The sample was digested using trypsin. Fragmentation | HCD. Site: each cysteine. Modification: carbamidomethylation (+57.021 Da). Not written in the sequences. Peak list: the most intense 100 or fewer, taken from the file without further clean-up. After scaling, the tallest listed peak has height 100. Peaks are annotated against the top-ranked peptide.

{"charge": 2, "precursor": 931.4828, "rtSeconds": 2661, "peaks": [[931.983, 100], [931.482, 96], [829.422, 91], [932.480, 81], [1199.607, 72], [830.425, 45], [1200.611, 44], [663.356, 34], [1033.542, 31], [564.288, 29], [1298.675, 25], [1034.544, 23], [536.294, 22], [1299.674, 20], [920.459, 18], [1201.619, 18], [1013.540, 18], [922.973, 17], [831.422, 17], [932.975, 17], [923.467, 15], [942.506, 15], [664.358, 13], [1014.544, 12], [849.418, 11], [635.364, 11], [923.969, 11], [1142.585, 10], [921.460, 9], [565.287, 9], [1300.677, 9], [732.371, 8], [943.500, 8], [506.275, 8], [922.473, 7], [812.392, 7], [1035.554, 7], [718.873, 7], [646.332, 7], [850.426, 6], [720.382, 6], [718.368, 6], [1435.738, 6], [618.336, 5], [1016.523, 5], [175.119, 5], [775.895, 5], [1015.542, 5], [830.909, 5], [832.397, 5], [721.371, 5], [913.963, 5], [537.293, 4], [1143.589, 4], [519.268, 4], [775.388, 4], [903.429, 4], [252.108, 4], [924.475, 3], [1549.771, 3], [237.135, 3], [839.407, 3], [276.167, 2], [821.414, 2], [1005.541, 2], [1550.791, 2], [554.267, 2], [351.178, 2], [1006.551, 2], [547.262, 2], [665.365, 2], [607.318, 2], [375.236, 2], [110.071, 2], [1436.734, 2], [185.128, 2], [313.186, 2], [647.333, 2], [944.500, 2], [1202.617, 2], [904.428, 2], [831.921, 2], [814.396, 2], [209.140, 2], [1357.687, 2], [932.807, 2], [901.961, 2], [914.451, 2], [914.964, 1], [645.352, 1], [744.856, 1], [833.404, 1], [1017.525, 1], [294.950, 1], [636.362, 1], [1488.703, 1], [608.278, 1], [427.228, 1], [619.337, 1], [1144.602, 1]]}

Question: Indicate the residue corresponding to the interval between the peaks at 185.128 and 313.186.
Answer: The peaks are 128.058 apart, matching glutamine (Q) with residue mass 128.059.

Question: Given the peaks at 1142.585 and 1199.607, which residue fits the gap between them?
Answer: The separation is 57.022, consistent with glycine (G) at residue mass 57.021.

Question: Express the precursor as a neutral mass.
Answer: 1860.951 Da, i.e. (m/z − 1.00728) × 2.

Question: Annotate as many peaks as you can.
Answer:
- 175.119: y(1) +R
- 276.167: y(2) +T
- 375.236: y(3) +V
- 506.275: y(4) +M
- 732.371: y(6) +PE
- 829.422: y(7) +P
- 942.506: y(8) +L
- 1013.540: y(9) +A
- 1142.585: y(10) +E
- 1199.607: y(11) +G
- 1298.675: y(12) +V
- 1435.738: y(13) +H
- 718.368: y(13)^2
- 1549.771: y(14) +N
- 775.388: y(14)^2
- 185.128: b(2) +AL
- 313.186: b(3) +Q
- 427.228: b(4) +N
- 564.288: b(5) +H
- 663.356: b(6) +V
- 720.382: b(7) +G
- 849.418: b(8) +E
- 920.459: b(9) +A
- 1033.542: b(10) +L
- 812.392: y(7)-17
- 830.909: y(15)-17^2
- 547.262: b(5)-17
- 645.352: b(6)-18
- 646.332: b(6)-17
- 832.397: b(8)-17
- 903.429: b(9)-17
- 1016.523: b(10)-17
- 536.294: a(5)
- 635.364: a(6)
- 1005.541: a(10)
- 922.973: p-17^2
- 931.482: p^2
- 209.140: internal HV-28
- 237.135: internal HV
- 252.108: internal NH
- 351.178: internal NHV
- 554.267: internal PPEMV
- 110.071: imm. H
- 537.293: a(5) 13C
- 565.287: b(5) 13C
- 636.362: a(6) 13C
- 647.333: b(6)-17 13C
- 664.358: b(6) 13C
- 665.365: b(6) 13C2
- 718.873: y(13)^2 13C
- 775.895: y(14)^2 13C
- 830.425: y(7) 13C
- 831.422: y(7) 13C2
- 833.404: b(8)-17 13C
- 850.426: b(8) 13C
- 904.428: b(9)-17 13C
- 921.460: b(9) 13C
- 923.467: p-17^2 13C
- 923.969: p-17^2 13C2
- 924.475: p-17^2 13C3
- 931.983: p^2 13C
- 932.480: p^2 13C2
- 932.975: p^2 13C3
- 1006.551: a(10) 13C
- 1014.544: y(9) 13C
- 1015.542: y(9) 13C2
- 1017.525: b(10)-17 13C
- 1034.544: b(10) 13C
- 1035.554: b(10) 13C2
- 1143.589: y(10) 13C
- 1144.602: y(10) 13C2
- 1200.611: y(11) 13C
- 1201.619: y(11) 13C2
- 1202.617: y(11) 13C3
- 1299.674: y(12) 13C
- 1300.677: y(12) 13C2
- 1436.734: y(13) 13C

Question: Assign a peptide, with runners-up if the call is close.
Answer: ALQNHVGEALPPEMVTR (0.99)

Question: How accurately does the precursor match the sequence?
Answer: theoretical_mz=931.4831; error=-0.3 ppm.

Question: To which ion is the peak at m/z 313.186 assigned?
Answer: m/z 313.186 is b(3): the first 3 residues (ALQ), charge 1+.